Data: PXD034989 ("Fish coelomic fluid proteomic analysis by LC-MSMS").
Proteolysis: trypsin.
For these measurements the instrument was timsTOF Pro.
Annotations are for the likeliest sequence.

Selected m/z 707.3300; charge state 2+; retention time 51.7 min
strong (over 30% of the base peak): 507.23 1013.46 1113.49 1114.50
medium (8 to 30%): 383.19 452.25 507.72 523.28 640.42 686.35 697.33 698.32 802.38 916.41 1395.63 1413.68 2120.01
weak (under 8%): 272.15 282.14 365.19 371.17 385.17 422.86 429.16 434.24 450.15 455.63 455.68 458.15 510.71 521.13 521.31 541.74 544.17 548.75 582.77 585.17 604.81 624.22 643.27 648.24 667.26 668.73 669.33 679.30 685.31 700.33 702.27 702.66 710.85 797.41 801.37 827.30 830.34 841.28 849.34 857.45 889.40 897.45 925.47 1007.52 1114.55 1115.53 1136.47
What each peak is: y4 at 452.25 | y5 at 523.28 | y6 at 686.35 | y7 at 801.37 | y8 at 916.41 | y9 at 1013.46 | y9^2+ at 507.23 | y10 at 1114.50 | y4-H2O at 434.24 | y6-NH3 at 669.33 | y10-H2O^2+ at 548.75 | b3-H2O at 282.14 | b4-H2O at 383.19 | precursor-H2O^2+ at 698.32 | TPDD internal at 429.16
Putative peptide: EGITPDDYAGTFK
Conf.: very high
Monoisotopic mass: 1412.6460 Da | Share of listed intensity explained: 51% | Neutral mass: 1412.645 Da | Order not shown by the fragments: E1-I3, G10-K13